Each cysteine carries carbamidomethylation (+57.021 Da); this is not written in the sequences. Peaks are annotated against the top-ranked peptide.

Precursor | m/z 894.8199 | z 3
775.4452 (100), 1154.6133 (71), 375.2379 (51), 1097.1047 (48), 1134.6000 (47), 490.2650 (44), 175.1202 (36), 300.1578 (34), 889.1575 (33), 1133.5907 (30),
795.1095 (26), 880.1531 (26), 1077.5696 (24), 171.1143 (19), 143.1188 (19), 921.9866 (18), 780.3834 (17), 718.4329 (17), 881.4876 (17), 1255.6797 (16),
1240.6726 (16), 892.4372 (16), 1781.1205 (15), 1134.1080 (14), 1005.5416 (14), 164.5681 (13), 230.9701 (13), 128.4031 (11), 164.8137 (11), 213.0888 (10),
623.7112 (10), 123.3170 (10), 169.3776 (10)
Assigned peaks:
ion	m/z
a2	143.1188
b2	171.1143
y1	175.1202
b3	300.1578
y3	375.2379
y4	490.2650
b14^2	775.4452
y21^3	795.1095
p-NH3^3	889.1575
y8	892.4372
y16^2	921.9866
y19-NH3^2	1077.5696
b20^2	1097.1047
y10	1133.5907
y20-NH3^2	1134.1080
b21^2	1154.6133
Peptide: AVEVLTARPILRDDQISSLDDISR [0.90]
PTMs: none | Monoisotopic mass: 2681.4348 Da | Mass error: +1.1 ppm | Backbone bonds with an ion: 8 of 23 | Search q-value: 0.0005 | Protein's organism: Trichoplusia ni | Measured neutral mass: 2681.438 Da

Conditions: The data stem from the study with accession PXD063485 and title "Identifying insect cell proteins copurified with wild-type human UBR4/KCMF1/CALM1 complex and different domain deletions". Sampled organism(s): Trichoplusia ni. The sample: strain: High Five cells; material: purified recombinant human UBR4/KCMF1/CALM1 complex with copurified insect proteins; extract: HisTrap affinity and size-exclusion purification. The peptides come from proteins digested with trypsin. The spectra come from Orbitrap Exploris 480, and fragmentation was by HCD.